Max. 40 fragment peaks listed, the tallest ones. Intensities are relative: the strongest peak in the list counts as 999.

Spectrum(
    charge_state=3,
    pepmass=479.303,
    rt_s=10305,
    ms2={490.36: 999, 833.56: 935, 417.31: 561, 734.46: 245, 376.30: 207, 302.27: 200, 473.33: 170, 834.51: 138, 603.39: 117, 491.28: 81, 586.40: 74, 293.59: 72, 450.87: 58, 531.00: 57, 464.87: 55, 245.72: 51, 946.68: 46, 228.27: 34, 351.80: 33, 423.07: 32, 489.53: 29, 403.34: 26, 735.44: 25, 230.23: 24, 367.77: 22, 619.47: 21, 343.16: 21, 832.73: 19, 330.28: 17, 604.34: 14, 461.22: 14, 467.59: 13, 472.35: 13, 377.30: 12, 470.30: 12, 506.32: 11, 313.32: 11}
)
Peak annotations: 490.36 [y2], 833.56 [b5], 417.31 [b5^2], 734.46 [b4], 376.30 [y1], 302.27 [y3^2], 834.51 [b5 13C], 603.39 [y3], 491.28 [y2 13C], 586.40 [y3-NH3], 531.00 [b7^2], 464.87 [b6-H2O^2], 245.72 [y2^2], 946.68 [b6], 351.80 [y4^2], 735.44 [b4 13C], 367.77 [b4^2], 619.47 [b3], 604.34 [y3 13C], 377.30 [y1 13C], 506.32 [b2]
Peptide candidates:
1) (tmt)-YLLDVLNK(tmt), probability 99%
Modified residues: a TMT 6/10/11-plex tag on the N-terminus and a TMT 6/10/11-plex tag on K8 | Monoisotopic mass: 1434.8852 Da | Explained intensity: 87% | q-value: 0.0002 | Species: Homo sapiens | Residues the ladder does not order: Y1-L2

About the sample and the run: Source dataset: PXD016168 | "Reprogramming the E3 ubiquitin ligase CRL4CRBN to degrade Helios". The biological source of the sample is Homo sapiens. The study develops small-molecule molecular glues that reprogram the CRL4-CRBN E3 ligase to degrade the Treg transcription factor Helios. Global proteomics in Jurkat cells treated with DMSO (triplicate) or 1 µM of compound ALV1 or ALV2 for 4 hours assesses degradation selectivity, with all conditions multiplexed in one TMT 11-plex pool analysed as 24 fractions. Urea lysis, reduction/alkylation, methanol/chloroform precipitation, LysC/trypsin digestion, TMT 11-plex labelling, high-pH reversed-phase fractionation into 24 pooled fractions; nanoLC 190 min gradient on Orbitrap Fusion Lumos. Experimental condition: run type: fraction series; strain: Jurkat; material: cells; health: T-cell acute lymphoblastic leukemia cell line; time: 4 hours; tmt channels: vehicle (DMSO) x3, ALV1 1 µM, ALV2 1 µM; fraction: 9. Proteolysis: trypsin. MS/MS on Orbitrap Fusion Lumos, fragmentation by CID. Fragments were measured at unit resolution, so match them within 0.5 m/z.